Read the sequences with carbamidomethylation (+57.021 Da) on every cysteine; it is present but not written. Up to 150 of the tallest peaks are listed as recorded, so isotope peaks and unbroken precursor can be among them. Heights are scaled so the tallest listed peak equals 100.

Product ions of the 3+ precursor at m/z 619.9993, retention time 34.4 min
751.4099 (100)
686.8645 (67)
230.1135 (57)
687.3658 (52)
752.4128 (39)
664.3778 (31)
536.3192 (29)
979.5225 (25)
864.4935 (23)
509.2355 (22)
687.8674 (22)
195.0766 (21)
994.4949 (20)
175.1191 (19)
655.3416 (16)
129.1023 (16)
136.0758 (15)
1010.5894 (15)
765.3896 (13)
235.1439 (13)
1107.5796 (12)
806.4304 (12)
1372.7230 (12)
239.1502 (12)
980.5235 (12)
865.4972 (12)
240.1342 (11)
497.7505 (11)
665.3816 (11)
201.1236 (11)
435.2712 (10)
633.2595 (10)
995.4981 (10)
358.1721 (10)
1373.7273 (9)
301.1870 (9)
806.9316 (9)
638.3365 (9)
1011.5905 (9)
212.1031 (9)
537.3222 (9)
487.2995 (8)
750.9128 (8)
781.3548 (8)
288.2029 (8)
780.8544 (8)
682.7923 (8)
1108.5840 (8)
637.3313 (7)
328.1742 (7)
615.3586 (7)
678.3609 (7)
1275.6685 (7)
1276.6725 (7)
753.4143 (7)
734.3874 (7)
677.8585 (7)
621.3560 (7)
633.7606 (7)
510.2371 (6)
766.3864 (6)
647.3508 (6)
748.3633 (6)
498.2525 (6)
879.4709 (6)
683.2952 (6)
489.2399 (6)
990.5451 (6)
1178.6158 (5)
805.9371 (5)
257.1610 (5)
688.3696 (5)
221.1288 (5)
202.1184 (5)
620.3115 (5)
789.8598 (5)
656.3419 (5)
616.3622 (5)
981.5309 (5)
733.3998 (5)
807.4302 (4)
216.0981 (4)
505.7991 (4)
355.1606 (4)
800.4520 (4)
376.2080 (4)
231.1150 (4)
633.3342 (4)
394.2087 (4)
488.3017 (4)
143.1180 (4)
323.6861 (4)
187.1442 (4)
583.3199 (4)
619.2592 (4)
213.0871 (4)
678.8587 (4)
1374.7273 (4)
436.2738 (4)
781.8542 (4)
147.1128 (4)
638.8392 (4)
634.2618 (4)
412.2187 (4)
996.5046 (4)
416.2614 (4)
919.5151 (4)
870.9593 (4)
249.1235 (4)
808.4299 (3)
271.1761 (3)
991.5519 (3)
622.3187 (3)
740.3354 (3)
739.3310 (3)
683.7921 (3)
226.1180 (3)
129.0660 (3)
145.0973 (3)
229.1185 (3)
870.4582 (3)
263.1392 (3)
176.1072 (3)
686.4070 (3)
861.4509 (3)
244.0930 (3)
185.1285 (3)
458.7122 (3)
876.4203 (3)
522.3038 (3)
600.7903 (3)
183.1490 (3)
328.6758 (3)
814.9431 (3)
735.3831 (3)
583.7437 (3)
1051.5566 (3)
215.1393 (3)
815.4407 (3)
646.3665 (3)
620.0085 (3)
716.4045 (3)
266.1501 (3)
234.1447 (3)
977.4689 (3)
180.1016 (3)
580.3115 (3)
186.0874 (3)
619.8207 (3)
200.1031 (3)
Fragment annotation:
  751.4099 b7+
  686.8645 y13++
  230.1135 b2+
  687.3658 y13++ isotope
  752.4128 b7+ isotope
  664.3778 y5+
  536.3192 y4+
  979.5225 y8+
  864.4935 y7+
  509.2355 internal PPAGAD
  687.8674 y13++ 2nd isotope
  994.4949 b10+
  175.1191 y1+
  1107.5796 b11+
  806.4304 y15-NH3++
  1372.7230 y13+
  980.5235 y8+ isotope
  865.4972 y7+ isotope
  497.7505 b10++
  665.3816 y5+ isotope
  201.1236 internal LS
  435.2712 y3+
  995.4981 b10+ isotope
  358.1721 b3+
  1373.7273 y13+ isotope
  806.9316 y15-NH3++ isotope
  638.3365 y12++
  212.1031 b2-H2O+
  537.3222 y4+ isotope
  750.9128 y14++
  288.2029 y2+
  1108.5840 b11+ isotope
  678.3609 y13-H2O++ isotope
  1275.6685 y12+
  1276.6725 y12+ isotope
  753.4143 b7+ 2nd isotope
  734.3874 b7-NH3+
  677.8585 y13-H2O++
  510.2371 internal PPAGAD isotope
  647.3508 y5-NH3+
  498.2525 b10++ isotope
  879.4709 b9+
  489.2399 b10-NH3++
  1178.6158 y11+
  805.9371 y15-H2O++
  257.1610 internal QK
  688.3696 y13++ 3rd isotope
  221.1288 internal TF-CO
  202.1184 a2+
  981.5309 y8+ 2nd isotope
  733.3998 b7-H2O+
  807.4302 y15-NH3++ 2nd isotope
  216.0981 internal SQ
  376.2080 b7++
  231.1150 internal TF-H2O
  394.2087 internal PPAGA
  323.6861 y5-H2O++
  583.3199 b5+
  213.0871 b2-NH3+
  678.8587 y13-H2O++ 2nd isotope
  1374.7273 y13+ 2nd isotope
  436.2738 y3+ isotope
  638.8392 y12++ isotope
  996.5046 b10+ 2nd isotope
  870.9593 y16-NH3++ isotope
  249.1235 internal TF
  271.1761 y2-NH3+
  226.1180 internal PAG
  129.0660 internal AG
  229.1185 internal DL
  870.4582 y16-NH3++
  861.4509 b9-H2O+
  244.0930 internal GAD
  814.9431 y15++
  815.4407 y15++ isotope
  646.3665 y5-H2O+
  266.1501 internal PPA
  977.4689 b10-NH3+
  200.1031 internal AGA
Suggested sequence: TQQKPPAGADLSQTFIR
Conf.: 99%
Could also be: n/a
Mods: none
Molecular formula: C81H132N24O26
Monoisotopic mass: 1856.9745 Da
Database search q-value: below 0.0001
Taxon: Cupriavidus necator
Observed mass: 1856.976 Da
Further peaks fit a co-eluting peptide: YVDGKPHSVDTVVLSTQHSPDITQAQIR (5+), giving b2+ 263.1392, y3+ 416.2614, y4+ 487.2995, y5+ 615.3586, y6+ 716.4045

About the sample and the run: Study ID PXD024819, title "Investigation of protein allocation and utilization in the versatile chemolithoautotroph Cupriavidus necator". Organism(s): Cupriavidus necator H16. The sample: strain: H16 (DSM 428); genome: GCA_000009285.2; material: whole cells; setting: chemostat steady state; medium: minimal medium, ammonium limitation (fructose carbon source); dilution rate: 0.20 per hour. Digestion was done with trypsin. Acquired on Q Exactive HF with HCD.